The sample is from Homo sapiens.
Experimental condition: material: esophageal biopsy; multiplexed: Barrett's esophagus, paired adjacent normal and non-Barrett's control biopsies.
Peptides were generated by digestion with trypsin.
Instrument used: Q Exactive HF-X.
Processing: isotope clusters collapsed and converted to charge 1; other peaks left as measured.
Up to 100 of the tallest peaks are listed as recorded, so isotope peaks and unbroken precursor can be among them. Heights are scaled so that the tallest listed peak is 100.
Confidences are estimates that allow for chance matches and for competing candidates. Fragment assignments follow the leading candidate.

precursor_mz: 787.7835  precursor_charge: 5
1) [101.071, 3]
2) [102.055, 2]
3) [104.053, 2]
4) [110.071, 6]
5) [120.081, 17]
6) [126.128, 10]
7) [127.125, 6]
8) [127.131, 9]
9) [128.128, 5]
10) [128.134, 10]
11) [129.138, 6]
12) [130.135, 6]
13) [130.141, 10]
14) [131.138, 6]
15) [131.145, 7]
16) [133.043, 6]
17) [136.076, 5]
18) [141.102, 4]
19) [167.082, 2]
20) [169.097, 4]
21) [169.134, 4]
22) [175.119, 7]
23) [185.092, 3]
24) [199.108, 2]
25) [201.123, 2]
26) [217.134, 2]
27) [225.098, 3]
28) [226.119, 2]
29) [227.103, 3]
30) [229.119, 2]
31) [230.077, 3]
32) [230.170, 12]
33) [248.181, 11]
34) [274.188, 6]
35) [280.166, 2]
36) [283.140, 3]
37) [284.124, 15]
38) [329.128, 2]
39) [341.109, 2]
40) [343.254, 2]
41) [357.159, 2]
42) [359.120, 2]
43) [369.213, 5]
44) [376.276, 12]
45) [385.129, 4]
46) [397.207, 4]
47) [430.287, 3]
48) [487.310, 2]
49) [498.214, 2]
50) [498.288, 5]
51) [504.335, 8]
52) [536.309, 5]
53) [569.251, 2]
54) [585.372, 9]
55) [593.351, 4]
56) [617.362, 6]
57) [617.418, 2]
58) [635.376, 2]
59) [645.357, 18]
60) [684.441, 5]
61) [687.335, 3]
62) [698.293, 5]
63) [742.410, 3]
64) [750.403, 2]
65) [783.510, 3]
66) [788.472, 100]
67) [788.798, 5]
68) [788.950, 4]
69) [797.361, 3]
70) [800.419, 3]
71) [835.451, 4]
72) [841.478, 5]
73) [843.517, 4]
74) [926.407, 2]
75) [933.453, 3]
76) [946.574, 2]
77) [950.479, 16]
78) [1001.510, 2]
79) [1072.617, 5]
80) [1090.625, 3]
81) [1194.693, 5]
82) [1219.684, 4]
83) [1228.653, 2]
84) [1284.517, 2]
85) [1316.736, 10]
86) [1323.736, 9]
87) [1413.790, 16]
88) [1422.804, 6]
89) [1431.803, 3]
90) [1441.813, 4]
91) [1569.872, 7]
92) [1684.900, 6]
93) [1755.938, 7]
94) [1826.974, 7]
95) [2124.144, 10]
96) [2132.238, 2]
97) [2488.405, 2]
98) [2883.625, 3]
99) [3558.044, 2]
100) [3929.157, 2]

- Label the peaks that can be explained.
  102.055 is immonium E; 104.053 is immonium M; 110.071 is immonium H; 120.081 is immonium F; 126.128 is tag reporter; 127.125 is tag reporter; 127.131 is tag reporter; 128.128 is tag reporter; 128.134 is tag reporter; 129.138 is tag reporter; 130.135 is tag reporter; 130.141 is tag reporter; 131.138 is tag reporter; 131.145 is tag reporter; 133.043 is immonium C(cam); 225.098 is b_2; 230.170 is whole tag; 284.124 is internal PAD; 341.109 is internal END-H2O; 359.120 is internal END; 369.213 is internal PSLA; 376.276 is y_1; 385.129 is b_3; 397.207 is internal PADL; 498.214 is b_4; 536.309 is y_2; 569.251 is b_5; 617.362 is y_3-H2O; 635.376 is y_3; 698.293 is b_6; 750.403 is y_4; 797.361 is b_7; 926.407 is b_8; 1090.625 is y_5-NH3; 1194.693 is y_6; 1284.517 is b_11; 1323.736 is y_7; 1422.804 is y_8; 1569.872 is y_9; 1684.900 is y_10; 1755.938 is y_11; 1826.974 is y_12; 2124.144 is y_15

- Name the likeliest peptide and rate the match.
  SHC[+57.0215]IAEVENDEMPADLPSLAADFVESK[+229.1629]DVC[+57.0215]K[+229.1629]
Conf.: 99%

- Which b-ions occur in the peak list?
  b2, b3, b4, b5, b6, b7, b8 and b11.

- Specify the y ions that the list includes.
  y1, y2, y3, y4, y6, y7, y8, y9, y10, y11, y12 and y15.

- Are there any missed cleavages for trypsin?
  After K27; 1 in total.